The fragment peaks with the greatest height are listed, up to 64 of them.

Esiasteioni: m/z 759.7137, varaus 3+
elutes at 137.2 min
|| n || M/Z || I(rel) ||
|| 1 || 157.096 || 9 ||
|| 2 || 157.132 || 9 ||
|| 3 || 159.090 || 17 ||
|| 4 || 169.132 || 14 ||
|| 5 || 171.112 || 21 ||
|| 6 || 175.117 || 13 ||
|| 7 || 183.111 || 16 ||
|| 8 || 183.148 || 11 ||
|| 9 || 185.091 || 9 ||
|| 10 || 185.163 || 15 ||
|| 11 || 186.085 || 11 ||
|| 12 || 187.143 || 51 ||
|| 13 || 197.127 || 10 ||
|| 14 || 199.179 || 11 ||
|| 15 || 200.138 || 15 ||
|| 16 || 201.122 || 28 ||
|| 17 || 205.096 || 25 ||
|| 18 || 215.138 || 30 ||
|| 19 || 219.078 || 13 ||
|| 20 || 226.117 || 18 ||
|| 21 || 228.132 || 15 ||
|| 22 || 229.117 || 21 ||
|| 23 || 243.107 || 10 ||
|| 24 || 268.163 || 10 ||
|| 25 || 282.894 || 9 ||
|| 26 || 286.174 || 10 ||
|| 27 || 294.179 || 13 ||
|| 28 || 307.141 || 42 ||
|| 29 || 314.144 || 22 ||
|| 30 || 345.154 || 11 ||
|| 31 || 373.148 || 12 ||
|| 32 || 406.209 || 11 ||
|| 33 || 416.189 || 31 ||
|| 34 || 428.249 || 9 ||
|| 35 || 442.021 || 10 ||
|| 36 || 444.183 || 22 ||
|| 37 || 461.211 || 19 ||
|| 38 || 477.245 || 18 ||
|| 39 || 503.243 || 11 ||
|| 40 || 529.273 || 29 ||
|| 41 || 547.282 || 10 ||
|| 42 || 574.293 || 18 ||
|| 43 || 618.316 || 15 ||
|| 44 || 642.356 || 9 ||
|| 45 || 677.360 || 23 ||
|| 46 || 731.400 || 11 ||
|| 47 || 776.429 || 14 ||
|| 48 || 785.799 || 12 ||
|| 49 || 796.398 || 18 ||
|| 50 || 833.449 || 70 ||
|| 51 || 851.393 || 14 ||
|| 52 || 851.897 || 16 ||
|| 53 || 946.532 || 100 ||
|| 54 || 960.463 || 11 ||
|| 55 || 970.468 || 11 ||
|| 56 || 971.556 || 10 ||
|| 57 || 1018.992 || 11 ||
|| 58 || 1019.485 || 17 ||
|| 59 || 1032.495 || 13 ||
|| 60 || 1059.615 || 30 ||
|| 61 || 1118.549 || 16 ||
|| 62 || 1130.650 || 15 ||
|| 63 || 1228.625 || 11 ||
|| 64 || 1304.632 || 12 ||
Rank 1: TLATIDDDKWVC[+57.0215]QLAAEATR [good, 90%]
PTMs: carbamidomethylation on C12 | Error: +3.8 ppm | Bonds covered: 9 of 19
Interpreted peaks: {"175.117": "y1", "547.282": "y5", "618.316": "y6", "731.400": "y7", "1019.485": "y9", "1118.549": "y10", "1304.632": "y11", "215.138": "b2", "286.174": "b3", "529.273": "y5-H2O", "197.127": "b2-H2O", "268.163": "b3-H2O", "187.143": "a2", "159.090": "imm(W)"}

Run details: Taxonomy: Sparus aurata. Conditions of this sample: material: skin mucus; treatment: hypoxia. The protease used was trypsin. Measurements were performed with Q Exactive as the instrument.